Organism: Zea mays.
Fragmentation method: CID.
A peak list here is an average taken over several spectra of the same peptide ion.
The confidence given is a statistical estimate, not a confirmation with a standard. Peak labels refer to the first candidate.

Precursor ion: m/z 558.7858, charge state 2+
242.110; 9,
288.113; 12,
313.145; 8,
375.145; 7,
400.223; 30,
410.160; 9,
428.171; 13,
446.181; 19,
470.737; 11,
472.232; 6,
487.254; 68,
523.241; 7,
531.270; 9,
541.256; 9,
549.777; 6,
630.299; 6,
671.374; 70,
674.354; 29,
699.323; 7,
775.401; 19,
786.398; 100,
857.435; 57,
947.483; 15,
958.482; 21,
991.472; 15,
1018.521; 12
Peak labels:
y4+ 400.223
y5+ +S 487.254
y7+ +LA 671.374
y8+ +D 786.398
y9+ +A 857.435
y10+ +T 958.482
b5+ 446.181
b7+ +LA 630.299
y10-H2O++ 470.737
b3-H2O+ 242.110
b4-H2O+ 313.145
b5-H2O+ 428.171
b6-H2O+ 541.256
b8-H2O+ 699.323
precursor-H2O++ 549.777
int(TAD) 288.113
int(STAD) 375.145
Putative IDs: {"ASTADLASPAGR": 0.99}
Modified residues: none; Molecular formula: C45H77N15O18; Intensity explained: 79%; Bonds covered: 6 of 11; Stretches of unproven order: A1-S2, L6-A7, P9-R12